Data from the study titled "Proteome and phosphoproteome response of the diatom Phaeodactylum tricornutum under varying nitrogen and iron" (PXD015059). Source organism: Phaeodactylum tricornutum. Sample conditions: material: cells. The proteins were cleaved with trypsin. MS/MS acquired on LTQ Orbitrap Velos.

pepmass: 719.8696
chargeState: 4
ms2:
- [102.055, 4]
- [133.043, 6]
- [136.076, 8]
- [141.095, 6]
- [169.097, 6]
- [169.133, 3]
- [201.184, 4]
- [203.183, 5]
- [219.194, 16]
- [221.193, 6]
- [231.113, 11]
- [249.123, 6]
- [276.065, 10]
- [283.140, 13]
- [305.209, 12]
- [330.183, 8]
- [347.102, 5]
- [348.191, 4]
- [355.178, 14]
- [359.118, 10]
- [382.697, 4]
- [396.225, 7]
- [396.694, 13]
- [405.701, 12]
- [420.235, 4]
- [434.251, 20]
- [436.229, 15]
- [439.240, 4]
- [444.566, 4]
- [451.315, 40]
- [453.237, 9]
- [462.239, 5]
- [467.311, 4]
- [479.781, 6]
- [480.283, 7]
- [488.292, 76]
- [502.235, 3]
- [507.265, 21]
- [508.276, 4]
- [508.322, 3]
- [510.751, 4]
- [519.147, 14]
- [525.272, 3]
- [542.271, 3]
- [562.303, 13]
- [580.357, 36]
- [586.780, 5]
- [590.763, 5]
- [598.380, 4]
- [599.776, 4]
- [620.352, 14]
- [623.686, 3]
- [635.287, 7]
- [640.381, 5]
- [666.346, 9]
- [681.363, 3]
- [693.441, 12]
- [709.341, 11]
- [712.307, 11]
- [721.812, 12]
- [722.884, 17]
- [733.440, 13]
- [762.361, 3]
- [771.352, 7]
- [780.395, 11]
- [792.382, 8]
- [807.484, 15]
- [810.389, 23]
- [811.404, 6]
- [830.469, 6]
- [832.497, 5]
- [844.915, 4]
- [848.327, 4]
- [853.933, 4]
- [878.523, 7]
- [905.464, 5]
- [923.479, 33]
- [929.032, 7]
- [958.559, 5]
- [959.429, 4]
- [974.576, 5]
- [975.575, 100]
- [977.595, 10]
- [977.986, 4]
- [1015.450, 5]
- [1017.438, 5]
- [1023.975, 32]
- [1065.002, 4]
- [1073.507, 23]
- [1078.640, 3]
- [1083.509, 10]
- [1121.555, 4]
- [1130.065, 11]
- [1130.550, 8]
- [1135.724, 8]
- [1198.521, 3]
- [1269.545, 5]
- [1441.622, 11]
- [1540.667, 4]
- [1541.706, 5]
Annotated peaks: 451.315 [y1 +K[iTRAQ8plex]]; 580.357 [y2 +E]; 693.441 [y3 +L]; 807.484 [y4 +N]; 878.523 [y5 +A]; 975.575 [y6 +P]; 488.292 [y6^2]; 434.251 [b1 +[iTRAQ8plex]-E]; 562.303 [b2 +Q]; 709.341 [b3 +M[Oxidation]]; 810.389 [b4 +T]; 923.479 [b5 +L]; 1083.509 [b6 +C[Carbamidomethyl]]; 1198.521 [b7 +D]; 1269.545 [b8 +A]; 1441.622 [b10 +GD]; 1540.667 [b11 +V]; 958.559 [y6-NH3]; 479.781 [y6-NH3^2]; 792.382 [b4-H2O]; 905.464 [b5-H2O]; 681.363 [a3]; 169.097 [int. PA]; 231.113 [int. FT-H2O]; 249.123 [int. FT]; 276.065 [int. C[Carbamidomethyl]D]; 283.140 [int. PAN]; 347.102 [int. C[Carbamidomethyl]DA]; 348.191 [int. VFT]; 359.118 [int. DAGD]; 396.225 [int. IPAN]; 102.055 [imm. E]; 133.043 [imm. C(cam)]; 305.209 [whole tag]
Proposed peptide: [iTRAQ8plex]-EQM[Oxidation]TLC[Carbamidomethyl]DAGDVFTIPANLEK[iTRAQ8plex]
How sure: 99%
Alternatives: none
Modified residues: an iTRAQ 8-plex tag on the N-terminus, oxidation on M3, carbamidomethylation on C6 and an iTRAQ 8-plex tag on K20 | Monoisotopic mass: 2875.4557 Da | Precursor error: -2.2 ppm | Share of listed intensity explained: 52% | Bonds covered: 16 of 19 | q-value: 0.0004 | Taxon: Phaeodactylum tricornutum | Neutral mass: 2875.449 Da